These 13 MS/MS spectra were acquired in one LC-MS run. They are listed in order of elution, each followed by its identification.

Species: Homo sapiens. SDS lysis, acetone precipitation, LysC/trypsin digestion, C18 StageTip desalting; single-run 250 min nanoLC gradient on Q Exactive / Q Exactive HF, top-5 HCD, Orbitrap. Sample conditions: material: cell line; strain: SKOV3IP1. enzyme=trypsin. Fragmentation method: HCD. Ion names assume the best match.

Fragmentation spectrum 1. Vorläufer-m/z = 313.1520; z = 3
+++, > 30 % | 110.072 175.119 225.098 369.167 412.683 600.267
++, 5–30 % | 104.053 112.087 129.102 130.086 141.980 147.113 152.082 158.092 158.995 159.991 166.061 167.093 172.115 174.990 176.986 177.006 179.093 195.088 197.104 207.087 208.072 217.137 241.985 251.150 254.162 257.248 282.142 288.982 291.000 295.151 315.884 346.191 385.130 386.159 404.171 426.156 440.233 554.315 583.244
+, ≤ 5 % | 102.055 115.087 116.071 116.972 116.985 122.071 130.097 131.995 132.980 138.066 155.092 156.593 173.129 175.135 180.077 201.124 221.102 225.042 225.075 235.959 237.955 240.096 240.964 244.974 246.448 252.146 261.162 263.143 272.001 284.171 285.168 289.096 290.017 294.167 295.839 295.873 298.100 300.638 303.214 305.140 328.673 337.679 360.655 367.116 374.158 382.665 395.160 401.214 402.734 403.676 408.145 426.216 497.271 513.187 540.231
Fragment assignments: 110.072 = immonium H | 112.087 = immonium R-NH3 | 156.593 = y2²⁺ | 158.092 = y1-NH3 | 173.129 = a2 | 175.119 = y1 | 197.104 = internal SH-CO | 201.124 = b2 | 207.087 = internal SH-H2O | 225.098 = internal SH | 246.448 = y5³⁺ | 289.096 = internal C(cam)Q | 294.167 = y2-H2O | 295.151 = y2-NH3 | 298.100 = internal HC(cam) | 300.638 = y4²⁺ | 360.655 = y5-NH3²⁺ | 367.116 = internal SHC(cam)-H2O | 369.167 = y5²⁺ | 385.130 = internal SHC(cam) | 403.676 = y6-H2O²⁺ | 404.171 = y6-NH3²⁺ | 412.683 = y6²⁺ | 426.156 = internal HC(cam)Q | 440.233 = y3 | 513.187 = internal SHC(cam)Q | 583.244 = y4-NH3 | 600.267 = y4
First choice: ISHC(cam)QHR [confident]

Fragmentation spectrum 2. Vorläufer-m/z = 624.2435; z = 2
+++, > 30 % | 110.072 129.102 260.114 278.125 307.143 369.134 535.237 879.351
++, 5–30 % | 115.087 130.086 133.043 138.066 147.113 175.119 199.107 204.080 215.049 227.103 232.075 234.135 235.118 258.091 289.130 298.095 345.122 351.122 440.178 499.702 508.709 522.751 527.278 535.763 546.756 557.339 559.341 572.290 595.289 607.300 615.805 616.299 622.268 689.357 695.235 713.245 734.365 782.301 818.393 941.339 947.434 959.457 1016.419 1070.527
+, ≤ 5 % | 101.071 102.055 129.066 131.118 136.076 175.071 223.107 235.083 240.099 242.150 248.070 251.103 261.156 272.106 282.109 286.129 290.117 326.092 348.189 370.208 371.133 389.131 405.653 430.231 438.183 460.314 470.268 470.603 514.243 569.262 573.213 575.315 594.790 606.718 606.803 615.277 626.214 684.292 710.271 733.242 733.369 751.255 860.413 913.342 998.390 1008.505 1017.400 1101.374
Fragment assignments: 110.072 = immonium H | 129.102 = y1-H2O | 130.086 = y1-NH3 | 133.043 = immonium C(cam) | 147.113 = y1 | 204.080 = a2 | 232.075 = b2 | 235.118 = internal HP | 248.070 = internal C(cam)S | 258.091 = internal PC(cam) | 289.130 = y2-H2O | 290.117 = y2-NH3 | 298.095 = internal C(cam)H | 307.143 = y2 | 345.122 = internal PC(cam)S | 351.122 = b3-H2O | 369.134 = b3 | 389.131 = internal PMC(cam) | 405.653 = b7²⁺ | 438.183 = y3 | 440.178 = y7²⁺ | 499.702 = y8-H2O²⁺ | 508.709 = y8²⁺ | 535.237 = y4 | 573.213 = internal PC(cam)SPM | 622.268 = y5 | 626.214 = b5 | 695.235 = b6-H2O | 713.245 = b6 | 733.242 = internal PC(cam)SPMC(cam) | 782.301 = y6 | 879.351 = y7 | 913.342 = a8 | 941.339 = b8 | 1016.419 = y8 | 1101.374 = b9
First choice: AC(cam)HPC(cam)SPMC(cam)K [confident]

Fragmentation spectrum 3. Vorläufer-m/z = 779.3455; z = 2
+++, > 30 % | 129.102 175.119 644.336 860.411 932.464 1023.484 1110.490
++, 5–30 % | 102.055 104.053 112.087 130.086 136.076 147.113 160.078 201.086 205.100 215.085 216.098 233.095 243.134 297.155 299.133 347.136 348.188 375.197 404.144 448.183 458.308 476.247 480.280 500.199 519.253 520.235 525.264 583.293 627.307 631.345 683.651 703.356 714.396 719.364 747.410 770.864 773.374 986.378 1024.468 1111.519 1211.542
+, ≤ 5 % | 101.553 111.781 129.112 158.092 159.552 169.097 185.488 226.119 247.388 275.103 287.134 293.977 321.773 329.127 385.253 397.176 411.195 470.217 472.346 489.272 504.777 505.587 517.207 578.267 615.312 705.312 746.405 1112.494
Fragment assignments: 102.055 = immonium E | 104.053 = immonium M | 129.102 = y1-H2O | 130.086 = y1-NH3 | 136.076 = immonium Y | 147.113 = y1 | 169.097 = internal PA | 205.100 = a2 | 215.085 = b2-H2O | 216.098 = internal TN | 233.095 = b2 | 297.155 = internal PAQ | 329.127 = b3-H2O | 347.136 = b3 | 348.188 = y3 | 411.195 = internal PAQN | 448.183 = b4 | 476.247 = y4 | 517.207 = b5-H2O | 627.307 = y6-NH3 | 644.336 = y6 | 705.312 = y13-NH3²⁺ | 773.374 = y7 | 860.411 = y8 | 1023.484 = y9 | 1110.490 = y10 | 1211.542 = y11
First choice: MTNTSYSEPAQNSK [confident]

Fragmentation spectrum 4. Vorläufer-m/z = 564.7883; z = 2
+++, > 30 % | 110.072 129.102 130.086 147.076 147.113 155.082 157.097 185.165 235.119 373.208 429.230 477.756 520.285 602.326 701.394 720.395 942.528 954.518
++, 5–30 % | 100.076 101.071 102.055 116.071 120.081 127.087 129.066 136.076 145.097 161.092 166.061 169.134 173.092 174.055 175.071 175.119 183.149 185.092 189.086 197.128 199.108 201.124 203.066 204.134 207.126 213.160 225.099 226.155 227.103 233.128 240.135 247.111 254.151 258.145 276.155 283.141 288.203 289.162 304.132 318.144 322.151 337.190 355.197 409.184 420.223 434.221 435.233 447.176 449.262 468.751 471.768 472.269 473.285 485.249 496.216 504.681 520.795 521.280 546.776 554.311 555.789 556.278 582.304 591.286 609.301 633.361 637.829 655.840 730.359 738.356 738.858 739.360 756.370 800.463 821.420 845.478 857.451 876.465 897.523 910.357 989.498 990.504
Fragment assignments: 102.055 = immonium E | 110.072 = immonium H | 120.081 = immonium F | 129.102 = y1-H2O | 130.086 = y1-NH3 | 147.076 = a2 | 147.113 = y1 | 157.097 = internal SP-CO | 175.071 = b2 | 185.092 = internal SP | 199.108 = internal PE-CO | 201.124 = internal SL | 207.126 = internal PH-CO | 225.099 = internal HS | 227.103 = internal PE | 235.119 = internal PH | 258.145 = y2-H2O | 276.155 = y2 | 322.151 = internal SPH | 355.197 = y3-H2O | 373.208 = y3 | 409.184 = b4 | 420.223 = y7-H2O²⁺ | 429.230 = y7²⁺ | 435.233 = internal PHSL | 468.751 = y8-H2O²⁺ | 477.756 = y8²⁺ | 485.249 = internal HSLF | 496.216 = b5 | 555.789 = parent-H2O²⁺ | 556.278 = parent-NH3²⁺ | 582.304 = internal PHSLF | 591.286 = b6-H2O | 609.301 = b6 | 633.361 = y5 | 720.395 = y6 | 738.356 = b7-H2O | 756.370 = b7 | 857.451 = y7
First choice: SSPHSLFPEK [confident]

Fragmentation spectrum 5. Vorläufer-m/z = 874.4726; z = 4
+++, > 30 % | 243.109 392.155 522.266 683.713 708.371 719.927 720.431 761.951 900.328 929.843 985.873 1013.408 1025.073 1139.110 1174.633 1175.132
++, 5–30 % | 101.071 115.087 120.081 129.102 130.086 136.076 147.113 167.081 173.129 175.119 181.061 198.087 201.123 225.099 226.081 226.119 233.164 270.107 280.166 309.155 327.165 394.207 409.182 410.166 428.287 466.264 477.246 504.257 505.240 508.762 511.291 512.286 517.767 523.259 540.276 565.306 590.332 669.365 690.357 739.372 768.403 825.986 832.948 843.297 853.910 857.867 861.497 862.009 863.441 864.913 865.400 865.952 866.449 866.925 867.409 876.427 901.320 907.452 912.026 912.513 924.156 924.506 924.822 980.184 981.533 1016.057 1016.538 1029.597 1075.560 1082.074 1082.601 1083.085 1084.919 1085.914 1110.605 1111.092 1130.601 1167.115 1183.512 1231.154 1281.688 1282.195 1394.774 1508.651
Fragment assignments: 101.071 = a1 | 129.102 = y1-H2O | 130.086 = y1-NH3 | 147.113 = y1 | 173.129 = internal SL-CO | 201.123 = internal SL | 225.099 = b2-H2O | 226.081 = b2-NH3 | 226.119 = internal PQ | 243.109 = b2 | 309.155 = internal PQT-H2O | 327.165 = internal PQT | 394.207 = internal PAPQ | 409.182 = b4-H2O | 410.166 = b4-NH3 | 466.264 = internal PSLPA | 511.291 = internal PQTLA | 512.286 = a5 | 522.266 = b5-H2O | 523.259 = b5-NH3 | 540.276 = b5 | 683.713 = y19³⁺ | 690.357 = b7-H2O | 708.371 = b7 | 761.951 = y14²⁺ | 825.986 = y15²⁺ | 861.497 = y16²⁺ | 912.026 = y17²⁺ | 929.843 = y27³⁺ | 985.873 = y29³⁺ | 1016.057 = y19-H2O²⁺ | 1016.538 = y19-NH3²⁺ | 1025.073 = y19²⁺ | 1082.074 = y20²⁺ | 1084.919 = y32³⁺ | 1110.605 = y21²⁺ | 1130.601 = b11-NH3 | 1139.110 = y22²⁺ | 1174.633 = y23²⁺ | 1175.132 = y23²⁺ iso1 | 1231.154 = y24²⁺ | 1281.688 = y25²⁺ | 1282.195 = y25²⁺ iso1
First choice: QNPSLPAPQTLAGGNPETAQPHAGTLPRPRPVPK [fairly confident]

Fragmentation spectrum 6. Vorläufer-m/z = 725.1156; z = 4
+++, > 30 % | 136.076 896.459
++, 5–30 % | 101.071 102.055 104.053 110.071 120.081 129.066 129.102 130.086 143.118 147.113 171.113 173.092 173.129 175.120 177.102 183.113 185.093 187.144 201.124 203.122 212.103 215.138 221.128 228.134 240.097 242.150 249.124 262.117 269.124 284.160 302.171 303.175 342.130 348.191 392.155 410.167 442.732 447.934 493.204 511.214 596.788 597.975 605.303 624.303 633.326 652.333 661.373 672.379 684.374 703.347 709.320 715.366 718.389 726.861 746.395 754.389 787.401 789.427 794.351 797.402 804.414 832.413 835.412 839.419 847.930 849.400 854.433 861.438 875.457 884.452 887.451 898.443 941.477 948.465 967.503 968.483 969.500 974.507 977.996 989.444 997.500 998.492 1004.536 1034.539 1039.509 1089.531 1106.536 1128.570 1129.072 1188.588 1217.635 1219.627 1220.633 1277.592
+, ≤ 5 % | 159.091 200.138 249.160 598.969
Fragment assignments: 101.071 = immonium Q | 102.055 = immonium E | 110.071 = immonium H | 129.102 = y1-H2O | 130.086 = y1-NH3 | 136.076 = immonium Y | 147.113 = y1 | 212.103 = a2 | 240.097 = b2 | 284.160 = internal TLS-H2O | 302.171 = internal TLS | 410.167 = b4-H2O | 511.214 = b5-H2O | 597.975 = y16³⁺ | 624.303 = b6-H2O | 652.333 = y17³⁺ | 754.389 = y6 | 804.414 = y14²⁺ | 839.419 = y15-NH3²⁺ | 847.930 = y15²⁺ | 887.451 = y16-H2O²⁺ | 896.459 = y16²⁺ | 977.996 = y17²⁺ | 1034.539 = y18²⁺ | 1106.536 = b10 | 1128.570 = y20²⁺ | 1129.072 = y20²⁺ iso1 | 1219.627 = y10
First choice: (pyro)-QQSTTLSTLYPSTSSLLTNHQHEGRK [fairly confident]

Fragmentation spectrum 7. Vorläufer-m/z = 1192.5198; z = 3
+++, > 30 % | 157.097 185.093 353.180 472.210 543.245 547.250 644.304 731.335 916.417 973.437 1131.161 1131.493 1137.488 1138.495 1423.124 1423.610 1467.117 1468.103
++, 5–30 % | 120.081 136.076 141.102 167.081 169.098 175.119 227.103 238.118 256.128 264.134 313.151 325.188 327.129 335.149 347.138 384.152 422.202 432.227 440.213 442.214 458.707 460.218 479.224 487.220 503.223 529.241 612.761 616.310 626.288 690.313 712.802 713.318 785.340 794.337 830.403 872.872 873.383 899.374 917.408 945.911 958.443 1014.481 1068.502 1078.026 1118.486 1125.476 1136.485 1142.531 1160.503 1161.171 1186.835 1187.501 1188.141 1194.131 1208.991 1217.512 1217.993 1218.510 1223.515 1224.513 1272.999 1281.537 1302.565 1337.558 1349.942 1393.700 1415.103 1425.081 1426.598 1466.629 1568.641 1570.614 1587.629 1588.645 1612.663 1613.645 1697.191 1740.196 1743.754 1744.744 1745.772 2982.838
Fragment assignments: 120.081 = immonium F | 136.076 = immonium Y | 141.102 = internal PA-CO | 157.097 = a2 | 167.081 = b2-H2O | 169.098 = internal PA | 175.119 = y1 | 185.093 = b2 | 227.103 = internal PE | 238.118 = internal SPA-H2O | 256.128 = internal SPA | 264.134 = b3-H2O | 313.151 = internal PASG | 325.188 = a4 | 327.129 = internal PND | 335.149 = y2 | 353.180 = b4 | 384.152 = internal PNDG | 422.202 = b5-H2O | 440.213 = b5 | 458.707 = y7²⁺ | 460.218 = internal PASGF | 472.210 = y3 | 479.224 = b6-H2O | 487.220 = y8²⁺ | 543.245 = y4 | 547.250 = internal PASGFS | 616.310 = a7 | 626.288 = b7-H2O | 644.304 = b7 | 690.313 = y5 | 712.802 = y12²⁺ | 713.318 = b8-H2O | 731.335 = b8 | 785.340 = y13-H2O²⁺ | 794.337 = y13²⁺ | 899.374 = y7-NH3 | 916.417 = y7 | 945.911 = y16²⁺ | 973.437 = y8 | 1014.481 = b11 | 1118.486 = y9-H2O | 1131.161 = y31³⁺ | 1131.493 = y31³⁺ iso1 | 1136.485 = y9 | 1137.488 = y20²⁺ | 1142.531 = b12 | 1186.835 = parent-NH3³⁺ | 1208.991 = y21-NH3²⁺ | 1217.512 = y21²⁺ | 1223.515 = y10 | 1224.513 = y10 iso1 | 1272.999 = y22-NH3²⁺ | 1281.537 = y22²⁺ | 1302.565 = b13 | 1337.558 = y11 | 1423.124 = y25²⁺ | 1466.629 = y26²⁺ | 1568.641 = y28²⁺ | 1570.614 = y13-NH3 | 1612.663 = b31-NH3²⁺ | 1743.754 = y15
First choice: PSPASGFSPSVQC(cam)PNDGFGVYSNSYGPEFAHC(cam)R [confident]

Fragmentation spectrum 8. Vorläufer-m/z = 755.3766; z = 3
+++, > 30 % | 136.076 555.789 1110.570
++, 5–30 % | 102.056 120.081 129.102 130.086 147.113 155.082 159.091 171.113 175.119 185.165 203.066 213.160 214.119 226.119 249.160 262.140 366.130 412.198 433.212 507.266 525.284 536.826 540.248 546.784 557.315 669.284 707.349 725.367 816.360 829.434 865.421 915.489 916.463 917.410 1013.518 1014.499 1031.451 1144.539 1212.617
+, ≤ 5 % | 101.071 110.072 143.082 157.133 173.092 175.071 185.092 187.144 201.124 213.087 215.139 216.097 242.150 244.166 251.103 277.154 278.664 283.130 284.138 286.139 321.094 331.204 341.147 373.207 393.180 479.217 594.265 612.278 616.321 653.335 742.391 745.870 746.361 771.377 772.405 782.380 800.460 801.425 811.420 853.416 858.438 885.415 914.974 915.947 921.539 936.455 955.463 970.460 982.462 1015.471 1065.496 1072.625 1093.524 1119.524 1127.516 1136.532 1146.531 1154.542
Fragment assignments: 101.071 = immonium Q | 102.056 = a1 | 159.091 = immonium W | 173.092 = a2 | 175.119 = y1 | 278.664 = y5²⁺ | 412.198 = internal PWQ | 507.266 = y9²⁺ | 525.284 = internal PWQI | 546.784 = y10-H2O²⁺ | 555.789 = y10²⁺ | 594.265 = b5-H2O | 612.278 = b5 | 707.349 = b6-H2O | 725.367 = b6 | 742.391 = y6 | 782.380 = internal PWQIQE | 811.420 = y7-H2O | 829.434 = y7 | 853.416 = b7 | 916.463 = y8 | 982.462 = b8 | 1013.518 = y9 | 1065.496 = b9-H2O | 1110.570 = y10 | 1136.532 = b10-H2O | 1154.542 = b10
First choice: EAPWQIQETAPPSSWPQVGR [confident]

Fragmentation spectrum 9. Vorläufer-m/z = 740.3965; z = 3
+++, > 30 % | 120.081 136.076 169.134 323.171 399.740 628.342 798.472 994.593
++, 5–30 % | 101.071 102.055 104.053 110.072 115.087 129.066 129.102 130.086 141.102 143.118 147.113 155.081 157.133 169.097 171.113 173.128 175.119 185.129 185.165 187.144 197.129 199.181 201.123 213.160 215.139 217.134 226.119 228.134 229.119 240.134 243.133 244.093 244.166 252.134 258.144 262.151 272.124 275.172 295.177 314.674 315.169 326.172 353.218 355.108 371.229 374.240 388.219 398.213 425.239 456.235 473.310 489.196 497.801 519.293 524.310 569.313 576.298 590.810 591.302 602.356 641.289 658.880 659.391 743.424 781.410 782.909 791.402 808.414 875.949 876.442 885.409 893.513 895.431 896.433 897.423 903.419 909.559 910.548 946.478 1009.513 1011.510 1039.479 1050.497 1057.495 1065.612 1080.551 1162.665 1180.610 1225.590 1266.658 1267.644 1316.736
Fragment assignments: 101.071 = immonium Q | 102.055 = immonium E | 120.081 = immonium F | 129.102 = y1-H2O | 130.086 = y1-NH3 | 143.118 = a2 | 147.113 = y1 | 171.113 = b2 | 226.119 = internal GPA | 240.134 = b3-H2O | 252.134 = internal PGP | 258.144 = b3 | 275.172 = y2 | 315.169 = b4 | 323.171 = internal PGPA | 326.172 = internal PVE | 374.240 = y3 | 399.740 = y7²⁺ | 425.239 = internal VPVE | 473.310 = y4 | 497.801 = y9²⁺ | 519.293 = internal PGPAPV | 524.310 = y10-H2O²⁺ | 602.356 = y5 | 641.289 = b7-H2O | 658.880 = y13²⁺ | 798.472 = y7 | 885.409 = b9-H2O | 903.419 = b9 | 994.593 = y9 | 1039.479 = b11-H2O | 1057.495 = b11 | 1225.590 = b13
First choice: GLSGTQDPFPGPAPVPVEVVQK [confident]

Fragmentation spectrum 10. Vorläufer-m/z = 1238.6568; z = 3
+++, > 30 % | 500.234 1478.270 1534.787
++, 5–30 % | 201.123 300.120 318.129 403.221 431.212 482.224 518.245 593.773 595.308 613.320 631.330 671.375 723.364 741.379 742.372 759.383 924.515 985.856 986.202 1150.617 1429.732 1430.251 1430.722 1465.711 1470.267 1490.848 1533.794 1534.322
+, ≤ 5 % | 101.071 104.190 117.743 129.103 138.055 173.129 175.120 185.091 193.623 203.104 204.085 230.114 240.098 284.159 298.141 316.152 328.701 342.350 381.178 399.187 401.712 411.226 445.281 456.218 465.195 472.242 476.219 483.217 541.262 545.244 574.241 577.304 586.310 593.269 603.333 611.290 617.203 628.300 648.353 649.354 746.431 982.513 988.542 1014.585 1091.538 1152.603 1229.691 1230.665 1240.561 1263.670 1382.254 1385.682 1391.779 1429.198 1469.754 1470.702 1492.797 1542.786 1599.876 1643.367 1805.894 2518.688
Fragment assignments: 101.071 = immonium Q | 129.103 = y1-H2O | 173.129 = internal LS-CO | 185.091 = b2-H2O | 201.123 = internal LS | 203.104 = b2 | 298.141 = internal DLS-H2O | 300.120 = b3-H2O | 316.152 = internal DLS | 318.129 = b3 | 381.178 = internal PEGP | 403.221 = a4 | 431.212 = b4 | 445.281 = y5 | 500.234 = b5-H2O | 518.245 = b5 | 603.333 = a6 | 613.320 = b6-H2O | 631.330 = b6 | 671.375 = y7 | 741.379 = b7-H2O | 742.372 = b7-NH3 | 759.383 = b7 | 924.515 = y10 | 1150.617 = y12 | 1229.691 = y24²⁺ | 1263.670 = y13 | 1391.779 = y14 | 1469.754 = y29-NH3²⁺ | 1470.267 = y29-NH3²⁺ iso1 | 1478.270 = y29²⁺ | 1490.848 = y15 | 1533.794 = y30-NH3²⁺
First choice: TTDLSIQPPSTDLELQAGQLDVKLPEGPVPEGAGLK [fairly confident]

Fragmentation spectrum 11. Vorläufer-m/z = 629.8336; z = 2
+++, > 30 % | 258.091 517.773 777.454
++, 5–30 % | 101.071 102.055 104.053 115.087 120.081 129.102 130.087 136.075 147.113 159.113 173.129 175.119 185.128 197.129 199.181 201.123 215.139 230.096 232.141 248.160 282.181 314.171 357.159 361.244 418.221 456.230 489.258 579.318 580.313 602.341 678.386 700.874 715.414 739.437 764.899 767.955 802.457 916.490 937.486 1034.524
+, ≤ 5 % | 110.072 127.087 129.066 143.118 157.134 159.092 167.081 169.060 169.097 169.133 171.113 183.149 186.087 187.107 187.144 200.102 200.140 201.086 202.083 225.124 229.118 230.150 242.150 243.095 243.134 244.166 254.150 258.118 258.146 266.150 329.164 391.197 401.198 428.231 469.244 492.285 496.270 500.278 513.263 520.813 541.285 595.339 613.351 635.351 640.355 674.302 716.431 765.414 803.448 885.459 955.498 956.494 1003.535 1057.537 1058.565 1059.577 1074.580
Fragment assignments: 101.071 = immonium Q | 104.053 = immonium M | 129.102 = y1-H2O | 130.087 = y1-NH3 | 147.113 = y1 | 197.129 = a2 | 225.124 = b2 | 230.150 = y2-H2O | 248.160 = y2 | 357.159 = internal PC(cam)V | 361.244 = y3 | 456.230 = internal PC(cam)VV | 469.244 = y8²⁺ | 492.285 = y4 | 517.773 = y9²⁺ | 579.318 = y5 | 674.302 = internal PC(cam)VVSM | 678.386 = y6 | 777.454 = y7 | 937.486 = y8
First choice: (pyro)-QIPC(cam)VVSMLTK [confident]

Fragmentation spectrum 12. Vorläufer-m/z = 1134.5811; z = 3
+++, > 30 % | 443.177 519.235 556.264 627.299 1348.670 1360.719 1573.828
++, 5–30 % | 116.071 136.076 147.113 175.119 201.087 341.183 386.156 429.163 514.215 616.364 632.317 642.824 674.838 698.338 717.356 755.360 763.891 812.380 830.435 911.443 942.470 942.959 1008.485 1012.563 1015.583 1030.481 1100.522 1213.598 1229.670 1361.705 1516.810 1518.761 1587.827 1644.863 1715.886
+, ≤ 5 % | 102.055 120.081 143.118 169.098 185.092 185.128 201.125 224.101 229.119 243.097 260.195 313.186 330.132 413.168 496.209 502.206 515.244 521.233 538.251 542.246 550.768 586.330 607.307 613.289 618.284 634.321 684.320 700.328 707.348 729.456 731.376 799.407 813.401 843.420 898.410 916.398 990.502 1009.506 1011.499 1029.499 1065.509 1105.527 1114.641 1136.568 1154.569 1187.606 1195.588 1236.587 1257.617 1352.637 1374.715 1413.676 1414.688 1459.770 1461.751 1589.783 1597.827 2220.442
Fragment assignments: 102.055 = immonium E | 120.081 = immonium F | 136.076 = immonium Y | 169.098 = b2 | 175.119 = y1 | 341.183 = internal PSGV | 413.168 = b4 | 443.177 = internal EDTP | 496.209 = b5-H2O | 502.206 = y4-NH3 | 514.215 = b5 | 519.235 = y4 | 618.284 = internal PSGVYN | 632.317 = y5 | 674.838 = y12²⁺ | 731.376 = y6 | 898.410 = b9-H2O | 916.398 = b9 | 990.502 = y8-H2O | 1008.485 = y8 | 1029.499 = b10 | 1100.522 = b11 | 1195.588 = b12-H2O | 1213.598 = b12 | 1348.670 = y12 | 1413.676 = b14 | 1414.688 = b14 iso1 | 1461.751 = y13 | 1518.761 = y14 | 1589.783 = y15 | 1597.827 = b16
First choice: PAEDTPFSALALAELASQAGIPSGVYNVIPC(cam)SR [confident]

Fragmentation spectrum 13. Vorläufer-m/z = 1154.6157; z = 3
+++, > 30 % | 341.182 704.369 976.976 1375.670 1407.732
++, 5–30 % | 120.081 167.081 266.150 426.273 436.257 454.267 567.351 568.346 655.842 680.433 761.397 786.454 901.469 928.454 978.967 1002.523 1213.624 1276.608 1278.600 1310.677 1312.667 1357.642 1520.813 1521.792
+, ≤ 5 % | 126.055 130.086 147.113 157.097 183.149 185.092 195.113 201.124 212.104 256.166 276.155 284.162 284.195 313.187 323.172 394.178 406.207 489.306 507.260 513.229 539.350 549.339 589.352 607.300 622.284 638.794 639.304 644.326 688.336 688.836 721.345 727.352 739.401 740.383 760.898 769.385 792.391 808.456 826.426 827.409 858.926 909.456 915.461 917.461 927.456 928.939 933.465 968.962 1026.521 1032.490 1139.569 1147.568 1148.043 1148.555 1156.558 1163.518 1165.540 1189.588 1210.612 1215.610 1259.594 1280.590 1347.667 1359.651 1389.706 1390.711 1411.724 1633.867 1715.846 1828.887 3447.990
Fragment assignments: 130.086 = y1-NH3 | 147.113 = y1 | 157.097 = internal GV | 167.081 = internal PS-H2O | 185.092 = internal PS | 195.113 = internal PP | 201.124 = internal VT | 212.104 = internal PN | 266.150 = internal VPS-H2O | 284.162 = internal VPS | 284.195 = internal GLI | 341.182 = internal PSVG | 394.178 = y3 | 406.207 = internal PPPN | 454.267 = internal PSVGL | 507.260 = y4 | 567.351 = internal PSVGLI | 622.284 = y5 | 655.842 = y12²⁺ | 704.369 = y13²⁺ | 792.391 = y7 | 808.456 = y15-H2O²⁺ | 917.461 = b9 | 1002.523 = y9 | 1032.490 = b10 | 1163.518 = b11 | 1213.624 = y11 | 1276.608 = b12 | 1310.677 = y12 | 1347.667 = a13 | 1375.670 = b13 | 1389.706 = y13-H2O | 1390.711 = y13-NH3 | 1407.732 = y13 | 1520.813 = y14 | 1715.846 = b17
First choice: WYVTGPGGVDMLVPSVGLIIPPPNPLAVDLSC(cam)K [confident]